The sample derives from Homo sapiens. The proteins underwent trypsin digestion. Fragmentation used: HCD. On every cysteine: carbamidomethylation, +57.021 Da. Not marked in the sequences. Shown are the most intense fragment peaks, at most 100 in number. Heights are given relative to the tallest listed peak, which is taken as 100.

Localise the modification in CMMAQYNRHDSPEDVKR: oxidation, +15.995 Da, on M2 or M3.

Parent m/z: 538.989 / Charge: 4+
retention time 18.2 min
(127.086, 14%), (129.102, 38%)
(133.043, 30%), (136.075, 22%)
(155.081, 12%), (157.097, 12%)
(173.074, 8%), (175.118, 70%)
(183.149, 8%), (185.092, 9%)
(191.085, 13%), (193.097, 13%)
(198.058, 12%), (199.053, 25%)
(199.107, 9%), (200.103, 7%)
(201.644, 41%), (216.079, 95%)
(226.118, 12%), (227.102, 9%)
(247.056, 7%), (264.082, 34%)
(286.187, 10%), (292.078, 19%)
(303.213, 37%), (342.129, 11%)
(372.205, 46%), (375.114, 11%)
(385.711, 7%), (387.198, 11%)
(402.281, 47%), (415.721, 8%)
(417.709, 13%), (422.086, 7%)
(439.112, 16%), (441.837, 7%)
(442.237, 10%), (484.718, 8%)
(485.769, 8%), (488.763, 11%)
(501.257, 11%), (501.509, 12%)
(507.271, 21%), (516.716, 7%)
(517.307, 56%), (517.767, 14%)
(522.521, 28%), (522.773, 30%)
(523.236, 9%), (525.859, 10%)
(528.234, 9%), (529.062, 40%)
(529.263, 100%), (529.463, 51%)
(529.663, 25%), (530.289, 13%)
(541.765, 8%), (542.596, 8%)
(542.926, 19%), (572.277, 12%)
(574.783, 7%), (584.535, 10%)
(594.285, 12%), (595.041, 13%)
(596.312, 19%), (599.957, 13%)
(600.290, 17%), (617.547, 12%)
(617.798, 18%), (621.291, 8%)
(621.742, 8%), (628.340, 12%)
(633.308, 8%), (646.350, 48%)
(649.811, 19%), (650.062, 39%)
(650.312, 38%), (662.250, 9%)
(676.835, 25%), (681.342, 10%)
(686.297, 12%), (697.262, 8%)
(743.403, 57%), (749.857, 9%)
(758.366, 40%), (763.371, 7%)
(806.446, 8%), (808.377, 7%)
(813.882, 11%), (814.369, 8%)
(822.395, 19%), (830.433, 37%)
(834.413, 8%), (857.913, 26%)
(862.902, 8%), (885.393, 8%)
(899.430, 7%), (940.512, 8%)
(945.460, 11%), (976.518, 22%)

Modification at M3 explains b2 at 292.078 and y15+++ at 621.291; modification at M2 does not. The peptide is CMM[Oxidation]AQYNRHDSPEDVKR; the site is M3.

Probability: 95%
Peak labels: {"a1": 133.043, "imm(Y)": 136.075, "internal SP-CO": 157.097, "y1": 175.118, "internal SP": 185.092, "internal PE-CO": 199.107, "internal AQ": 200.103, "y3++": 201.644, "internal PE": 227.102, "a2": 264.082, "y2-NH3": 286.187, "b2": 292.078, "y2": 303.213, "internal PED": 342.129, "y6++": 372.205, "b3-CH4SO": 375.114, "y3": 402.281, "y7++": 415.721, "b3": 439.112, "b10+++": 441.837, "y4": 517.307, "internal NRHD": 523.236, "y9++": 541.765, "y14+++": 572.277, "y15+++": 621.291, "y5-H2O": 628.340, "y5": 646.350, "b10++": 662.250, "y11++": 676.835, "b11-NH3++": 697.262, "y6": 743.403, "y12-NH3++": 749.857, "y12++": 758.366, "y13-NH3++": 813.882, "y13++": 822.395, "y7": 830.433, "y14++": 857.913, "y8": 945.460}